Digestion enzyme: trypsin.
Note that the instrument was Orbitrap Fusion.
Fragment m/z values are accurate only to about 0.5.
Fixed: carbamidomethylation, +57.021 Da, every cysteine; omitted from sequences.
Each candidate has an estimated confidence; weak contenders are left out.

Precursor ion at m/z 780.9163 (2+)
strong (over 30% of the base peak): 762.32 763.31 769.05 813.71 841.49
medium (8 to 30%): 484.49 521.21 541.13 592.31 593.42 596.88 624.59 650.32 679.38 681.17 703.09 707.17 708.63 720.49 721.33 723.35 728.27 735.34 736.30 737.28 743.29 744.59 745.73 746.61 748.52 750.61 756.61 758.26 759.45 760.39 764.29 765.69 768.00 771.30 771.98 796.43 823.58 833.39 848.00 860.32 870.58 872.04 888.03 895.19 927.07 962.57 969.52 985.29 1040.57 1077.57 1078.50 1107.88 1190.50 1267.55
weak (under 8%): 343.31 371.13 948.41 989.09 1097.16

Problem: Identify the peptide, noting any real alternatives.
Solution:
  AADLLDEIQANLFK 0.99

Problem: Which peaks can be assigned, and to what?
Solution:
521.21 → y4
592.31 → y5
720.49 → y6
833.39 → y7
962.57 → y8
1077.57 → y9
1190.50 → y10
371.13 → b4
728.27 → b7
841.49 → b8
969.52 → b9
1040.57 → b10
1267.55 → b12
343.31 → a4
771.98 → p-18^2+
1078.50 → y9 isotope